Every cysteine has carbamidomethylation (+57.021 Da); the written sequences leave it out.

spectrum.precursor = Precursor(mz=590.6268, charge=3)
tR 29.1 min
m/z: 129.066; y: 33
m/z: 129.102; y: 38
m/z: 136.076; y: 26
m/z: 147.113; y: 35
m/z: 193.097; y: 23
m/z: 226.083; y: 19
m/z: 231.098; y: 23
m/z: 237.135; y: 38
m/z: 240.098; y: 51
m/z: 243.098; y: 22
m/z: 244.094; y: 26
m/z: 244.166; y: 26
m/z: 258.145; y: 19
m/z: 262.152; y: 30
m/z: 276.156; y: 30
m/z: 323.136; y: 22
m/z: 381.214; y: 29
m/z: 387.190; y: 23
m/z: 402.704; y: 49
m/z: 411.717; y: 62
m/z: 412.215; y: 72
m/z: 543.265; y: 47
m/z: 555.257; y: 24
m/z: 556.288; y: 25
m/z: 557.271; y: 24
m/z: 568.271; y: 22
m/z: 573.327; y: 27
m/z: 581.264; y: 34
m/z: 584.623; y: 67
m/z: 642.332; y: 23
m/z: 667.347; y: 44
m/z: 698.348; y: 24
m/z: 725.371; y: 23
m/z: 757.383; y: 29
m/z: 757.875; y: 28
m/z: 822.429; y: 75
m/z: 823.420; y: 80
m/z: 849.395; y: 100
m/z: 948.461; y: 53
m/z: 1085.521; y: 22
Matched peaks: y1 = 147.113 | y2 = 276.156 | y7 = 849.395 | y8 = 948.461 | y9 = 1085.521 | y9 2+ = 543.265 | y11 2+ = 642.332 | y13 2+ = 757.383 | y1-H2O = 129.102 | y2-H2O = 258.145 | y3-H2O = 387.190 | y12-NH3 2+ = 698.348 | b2-NH3 = 240.098 | b5-H2O = 568.271 | b6-H2O = 667.347 | b7-H2O 2+ = 402.704 | prec-H2O 3+ = 584.623 | TE internal = 231.098 | VH internal = 237.135
Possible sequences:
#1 QQTEVVHVSQTQEEK (confident)
Mods: none
Calculated mass: 1768.8592 Da
Precursor mass error: -0.3 ppm
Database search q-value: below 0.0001
Precursor neutral mass: 1768.859 Da
Stretches of unproven order: T3-E4, S9-E13

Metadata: The sample comes from Mus musculus. Experimental condition: material: retina; genotype: Pde6b rd10 homozygous; health: retinitis pigmentosa model; time: postnatal day 38; setting: dark rearing to postnatal day 28, then cyclic light rearing for 9 days; sex: female. The digesting enzyme was trypsin. Mass spectrometer: Q Exactive. Fragmentation method: HCD.